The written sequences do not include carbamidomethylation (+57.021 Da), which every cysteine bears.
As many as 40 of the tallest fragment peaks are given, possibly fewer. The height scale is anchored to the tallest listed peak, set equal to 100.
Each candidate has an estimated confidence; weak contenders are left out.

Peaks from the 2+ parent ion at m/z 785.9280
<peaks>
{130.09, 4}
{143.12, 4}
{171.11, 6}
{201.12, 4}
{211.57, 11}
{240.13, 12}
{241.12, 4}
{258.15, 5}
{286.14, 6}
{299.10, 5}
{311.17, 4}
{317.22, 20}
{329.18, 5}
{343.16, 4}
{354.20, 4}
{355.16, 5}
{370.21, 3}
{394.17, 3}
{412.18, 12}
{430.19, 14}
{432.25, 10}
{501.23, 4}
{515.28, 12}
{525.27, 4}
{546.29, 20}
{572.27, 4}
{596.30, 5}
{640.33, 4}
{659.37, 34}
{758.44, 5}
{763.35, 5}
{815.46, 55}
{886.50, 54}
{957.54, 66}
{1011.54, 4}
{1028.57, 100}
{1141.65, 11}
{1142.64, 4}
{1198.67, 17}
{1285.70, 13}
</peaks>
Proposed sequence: GDLSGIAAAGVLNDGLK
Assignment confidence: 0.99
Calculated monoisotopic mass: 1569.8362 Da
Precursor mass error: +3.3 ppm
Intensity explained: 86%
Cleavages seen: 12 of 16
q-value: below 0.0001
Protein match: Helicase HerA-like C-terminal domain-containing protein (BruAb1_0585, Q57EH1)
Taxon: Brucella abortus
Observed mass: 1569.841 Da
Marked peaks:
<peaks>
{130.09, 4} = y1-NH3
{143.12, 4} = internal GI-CO
{171.11, 6} = internal GI
{201.12, 4} = internal LS
{211.57, 11} = ?
{240.13, 12} = ?
{241.12, 4} = ?
{258.15, 5} = a3
{286.14, 6} = b3
{299.10, 5} = ?
{311.17, 4} = ?
{317.22, 20} = y3
{329.18, 5} = internal SGIA
{343.16, 4} = internal LND
{354.20, 4} = ?
{355.16, 5} = b4-H2O
{370.21, 3} = ?
{394.17, 3} = ?
{412.18, 12} = b5-H2O
{430.19, 14} = b5
{432.25, 10} = y4
{501.23, 4} = ?
{515.28, 12} = ?
{525.27, 4} = b6-H2O
{546.29, 20} = y5
{572.27, 4} = ?
{596.30, 5} = b7-H2O
{640.33, 4} = ?
{659.37, 34} = y6
{758.44, 5} = y7
{763.35, 5} = ?
{815.46, 55} = y8
{886.50, 54} = y9
{957.54, 66} = y10
{1011.54, 4} = y11-NH3
{1028.57, 100} = y11
{1141.65, 11} = y12
{1142.64, 4} = ?
{1198.67, 17} = y13
{1285.70, 13} = y14
</peaks>

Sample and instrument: In terms of species, the sample is from Brucella abortus. Recorded for this sample: strain: 104-M; material: cells. Enzyme: trypsin. These spectra were measured on Q Exactive.